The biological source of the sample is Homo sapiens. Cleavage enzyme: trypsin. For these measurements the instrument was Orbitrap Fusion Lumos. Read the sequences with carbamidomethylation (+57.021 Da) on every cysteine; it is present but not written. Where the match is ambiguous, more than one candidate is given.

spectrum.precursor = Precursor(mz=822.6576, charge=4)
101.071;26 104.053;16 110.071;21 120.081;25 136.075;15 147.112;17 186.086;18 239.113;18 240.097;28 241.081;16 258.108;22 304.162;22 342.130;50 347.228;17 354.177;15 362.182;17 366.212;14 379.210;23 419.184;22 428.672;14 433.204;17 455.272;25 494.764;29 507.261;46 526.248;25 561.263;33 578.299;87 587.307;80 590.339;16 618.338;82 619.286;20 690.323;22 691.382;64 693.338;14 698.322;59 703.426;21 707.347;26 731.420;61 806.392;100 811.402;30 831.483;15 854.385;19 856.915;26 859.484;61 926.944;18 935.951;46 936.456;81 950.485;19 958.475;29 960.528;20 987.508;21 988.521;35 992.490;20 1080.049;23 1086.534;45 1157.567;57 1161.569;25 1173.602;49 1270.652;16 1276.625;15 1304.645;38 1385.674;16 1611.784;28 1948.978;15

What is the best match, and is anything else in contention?
RGIQYLQEQGMLGTTPEDIAQFLHQEER
Match probability: 99%

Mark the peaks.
{"304.162": "y2 +ER", "433.204": "y3 +E", "561.263": "y4 +Q", "698.322": "y5 +H", "811.402": "y6 +L", "958.475": "y7 +F", "1086.534": "y8 +Q", "1157.567": "y9 +A", "1270.652": "y10 +I", "1385.674": "y11 +D", "693.338": "y11(2+)", "1611.784": "y13 +PE", "806.392": "y13(2+)", "856.915": "y14(2+) +T", "935.951": "y16(2+) +GT", "992.490": "y17(2+) +L", "455.272": "b4", "618.338": "b5 +Y", "731.420": "b6 +L", "366.212": "b6(2+)", "859.484": "b7 +Q", "988.521": "b8 +E", "494.764": "b8(2+)", "1173.602": "b10 +QG", "587.307": "b10(2+)", "1304.645": "b11 +M", "926.944": "y16-18(2+)", "578.299": "b10-18(2+)", "590.339": "a5", "703.426": "a6", "831.483": "a7", "960.528": "a8", "186.086": "int(QG)", "240.097": "int(QE-18)", "258.108": "int(QE)", "342.130": "int(PED)", "379.210": "int(LHQ)", "526.248": "int(PEDIA)", "101.071": "immonium Q", "104.053": "immonium M", "110.071": "immonium H", "120.081": "immonium F", "136.075": "immonium Y", "936.456": "y16(2+) 13C"}

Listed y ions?
y2, y3, y4, y5, y6, y7, y8, y9, y10, y11, y13, y14, y16 and y17.

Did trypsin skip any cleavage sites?
1 in total, after R1.